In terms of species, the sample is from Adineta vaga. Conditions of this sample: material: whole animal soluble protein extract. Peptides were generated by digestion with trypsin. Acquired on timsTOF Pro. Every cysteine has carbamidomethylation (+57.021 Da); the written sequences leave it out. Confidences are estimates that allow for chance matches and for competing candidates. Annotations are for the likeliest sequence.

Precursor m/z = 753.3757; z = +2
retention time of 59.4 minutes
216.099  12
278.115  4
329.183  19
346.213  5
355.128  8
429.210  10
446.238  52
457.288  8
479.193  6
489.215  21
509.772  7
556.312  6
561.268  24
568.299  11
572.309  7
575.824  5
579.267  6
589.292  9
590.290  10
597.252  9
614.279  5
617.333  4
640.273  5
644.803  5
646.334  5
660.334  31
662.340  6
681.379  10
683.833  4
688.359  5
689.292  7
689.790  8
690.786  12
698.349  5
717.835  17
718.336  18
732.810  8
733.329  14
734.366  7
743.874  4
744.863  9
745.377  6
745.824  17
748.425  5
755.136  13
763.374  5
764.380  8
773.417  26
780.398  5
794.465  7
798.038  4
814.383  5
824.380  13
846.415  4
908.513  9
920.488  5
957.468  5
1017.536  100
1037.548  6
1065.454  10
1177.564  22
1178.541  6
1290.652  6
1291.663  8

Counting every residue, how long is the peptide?
13 residues.

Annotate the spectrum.
- 446.238: y4
- 561.268: y5
- 660.334: y6
- 773.417: y7
- 920.488: y8
- 1017.536: y9
- 1177.564: y10
- 589.292: y10^2
- 1290.652: y11
- 216.099: b2
- 329.183: b3
- 489.215: b4
- 733.329: b6
- 846.415: b7
- 429.210: y4-17
- 744.863: p-17^2
- 572.309: int. PFLVD
- 1291.663: y11 iso1

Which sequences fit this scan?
{"SQLCPFLVDPSSR": "confident, 99%"}

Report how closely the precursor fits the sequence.
Since the calculated m/z is 753.3745, the error works out to +1.6 ppm.

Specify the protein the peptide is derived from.
Cytoplasmic dynein 2 heavy chain 1 (EDS130_LOCUS21163, A0A814QR28, Adineta ricciae), residues 3272 to 3284; the same sequence is also encoded elsewhere (other genes: 14).

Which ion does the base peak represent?
The peak at m/z 1017.536 comes from y9, that is, the last 9 residues (PFLVDPSSR), charge 1+.